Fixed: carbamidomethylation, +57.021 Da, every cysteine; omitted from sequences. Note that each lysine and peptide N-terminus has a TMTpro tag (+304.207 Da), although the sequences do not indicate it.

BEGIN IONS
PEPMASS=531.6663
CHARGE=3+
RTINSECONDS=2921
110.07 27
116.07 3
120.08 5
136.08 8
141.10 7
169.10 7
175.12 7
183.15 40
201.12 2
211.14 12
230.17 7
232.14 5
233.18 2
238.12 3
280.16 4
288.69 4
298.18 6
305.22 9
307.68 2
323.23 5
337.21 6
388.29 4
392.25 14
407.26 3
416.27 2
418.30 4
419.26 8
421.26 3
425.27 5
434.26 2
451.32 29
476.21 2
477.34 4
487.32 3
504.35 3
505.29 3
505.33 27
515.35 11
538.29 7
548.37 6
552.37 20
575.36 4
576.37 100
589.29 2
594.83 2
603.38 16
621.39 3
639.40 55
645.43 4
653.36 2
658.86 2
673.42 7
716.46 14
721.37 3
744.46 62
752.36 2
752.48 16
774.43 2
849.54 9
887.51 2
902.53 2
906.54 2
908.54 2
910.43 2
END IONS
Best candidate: SLAPAPLSTK
Assignment confidence: 99%
Modified residues: only the fixed ones
Calculated monoisotopic mass: 1591.9794 Da
Precursor mass error: -1.5 ppm
Explained intensity: 73%
Taxon: Homo sapiens
Precursor neutral mass: 1591.977 Da
Identified fragments: b3 576.37, b5 744.46, y3 639.40, int. PL-CO 183.15, y1 451.32, b2 505.33, y2 552.37, y4 752.48, a5 716.46, b1 392.25, int. PL 211.14, whole tag 305.22, y5 849.54, int. AP 169.10, b4 673.42, int. AP-CO 141.10, a3 548.37, int. PLS 298.18, y5++ 425.27, a4 645.43, a2 477.34, int. PLS-H2O 280.16, y3-H2O 621.39, b2-H2O 487.32, int. LS 201.12, y5-H2O++ 416.27

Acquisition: Sample: Homo sapiens. The sample: material: cells. Cleavage enzyme: trypsin. Acquired with HCD fragmentation.